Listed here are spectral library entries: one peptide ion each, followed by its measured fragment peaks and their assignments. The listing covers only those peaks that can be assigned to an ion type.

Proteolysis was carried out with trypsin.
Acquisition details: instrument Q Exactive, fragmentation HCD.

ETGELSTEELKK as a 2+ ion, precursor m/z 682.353
102.055 16 a1
129.103 35 y1-18
130.087 13 y1-17
147.113 30 y1
203.103 13 a2
213.087 13 b2-18
270.108 11 b3-18
399.150 26 b4-18
567.308 17 y10^2
617.832 13 y11^2
673.347 100 parent-18^2
747.429 17 y6
834.456 57 y7
947.542 30 y8
1133.604 19 y10
Est. probability: 0.99

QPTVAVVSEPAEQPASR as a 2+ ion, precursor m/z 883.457
175.119 6 y1
208.108 5 b2-18
310.140 2 b3-17
408.226 4 b4-18
409.208 23 b4-17
430.241 12 y4
479.263 5 b5-18
480.246 42 b5-17
497.274 8 b5
558.297 9 y5
579.315 23 b6-17
596.344 6 b6
678.388 8 b7-17
855.433 39 y8
874.454 100 parent-18^2
984.476 9 y9
1071.506 41 y10
1170.576 39 y11
1269.643 19 y12
1340.688 19 y13
1540.790 4 y15
Est. probability: 0.99